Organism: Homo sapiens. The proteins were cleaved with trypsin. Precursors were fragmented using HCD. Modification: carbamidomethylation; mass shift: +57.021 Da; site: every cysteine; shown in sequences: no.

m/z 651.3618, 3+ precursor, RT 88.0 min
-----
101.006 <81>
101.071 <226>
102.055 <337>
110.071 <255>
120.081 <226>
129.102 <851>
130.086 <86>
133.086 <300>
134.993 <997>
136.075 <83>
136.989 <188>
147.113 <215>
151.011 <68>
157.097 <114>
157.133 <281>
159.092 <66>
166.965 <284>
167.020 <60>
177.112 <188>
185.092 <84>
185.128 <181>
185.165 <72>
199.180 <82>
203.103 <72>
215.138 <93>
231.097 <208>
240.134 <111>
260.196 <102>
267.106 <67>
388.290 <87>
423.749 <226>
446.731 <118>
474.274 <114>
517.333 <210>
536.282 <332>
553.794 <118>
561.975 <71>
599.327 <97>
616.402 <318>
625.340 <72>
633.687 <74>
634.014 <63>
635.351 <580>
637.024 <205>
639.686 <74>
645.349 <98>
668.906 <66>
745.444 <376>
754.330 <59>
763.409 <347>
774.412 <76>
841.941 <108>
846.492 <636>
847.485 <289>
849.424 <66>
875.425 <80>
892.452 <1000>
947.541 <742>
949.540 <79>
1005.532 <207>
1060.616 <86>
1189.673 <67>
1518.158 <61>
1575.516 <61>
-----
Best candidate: [Carbamyl]-LLHEVQELTTEVEKIK, probability 0.99
Mods: carbamylation on the N-terminus; Precursor error: +0.5 ppm; Cleavages seen: 13 of 15; Residues the ladder does not order: L2-E4
Fragment matches:
ion	m/z
y1+	147.113
y2+	260.196
y3+	388.290
y4+	517.333
y5+	616.402
y6+	745.444
y7+	846.492
y7++	423.749
y8+	947.541
y8++	474.274
y9+	1060.616
y10+	1189.673
y15+++	599.327
b1+	157.097
b4+	536.282
b5+	635.351
b6+	763.409
b7+	892.452
b7++	446.731
b8+	1005.532
b9++	553.794
y1-NH3+	130.086
b7-NH3+	875.425
a1+	129.102
internal TT-H2O	185.092
internal TT	203.103
internal LT	215.138
internal TE	231.097
internal HE	267.106
imm. Q	101.071
imm. E	102.055
imm. H	110.071